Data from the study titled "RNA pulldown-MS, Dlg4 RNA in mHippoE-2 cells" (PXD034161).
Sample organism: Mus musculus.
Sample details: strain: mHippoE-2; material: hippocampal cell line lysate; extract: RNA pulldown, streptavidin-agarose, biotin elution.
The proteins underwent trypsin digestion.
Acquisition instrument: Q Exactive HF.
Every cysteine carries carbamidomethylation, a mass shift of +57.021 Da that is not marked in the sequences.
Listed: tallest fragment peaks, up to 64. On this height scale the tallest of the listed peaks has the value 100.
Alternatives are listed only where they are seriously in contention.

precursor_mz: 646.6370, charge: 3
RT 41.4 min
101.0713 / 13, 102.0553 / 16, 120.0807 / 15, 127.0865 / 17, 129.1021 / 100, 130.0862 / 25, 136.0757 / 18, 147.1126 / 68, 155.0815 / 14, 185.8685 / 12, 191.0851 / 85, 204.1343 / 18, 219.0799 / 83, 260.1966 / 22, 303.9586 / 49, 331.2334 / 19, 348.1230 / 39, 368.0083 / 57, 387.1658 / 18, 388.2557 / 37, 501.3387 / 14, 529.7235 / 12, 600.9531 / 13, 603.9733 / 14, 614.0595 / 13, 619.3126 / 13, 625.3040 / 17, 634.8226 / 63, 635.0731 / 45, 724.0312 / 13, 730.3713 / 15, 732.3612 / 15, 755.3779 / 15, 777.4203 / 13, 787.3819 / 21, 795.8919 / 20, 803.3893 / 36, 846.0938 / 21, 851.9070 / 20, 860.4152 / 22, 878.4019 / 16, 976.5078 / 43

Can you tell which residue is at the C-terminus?
It is lysine (K).

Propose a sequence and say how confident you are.
- M[Oxidation]AEQDNKEAQEM[Oxidation]IGALK - 0.99

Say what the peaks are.
147.11 is y1, 260.20 is y2, 331.23 is y3, 388.26 is y4, 501.34 is y5, 777.42 is y7, 976.51 is y9, 795.89 is y14++, 860.42 is y15++, 219.08 is b2, 348.12 is b3, 129.10 is y1-H2O, 130.09 is y1-NH3, 787.38 is y14-NH3++, 851.91 is y15-NH3++, 155.08 is b2-CH4SO, 191.09 is a2, 625.30 is p-CH4SO+++, 101.07 is Imm-Q, 102.06 is Imm-E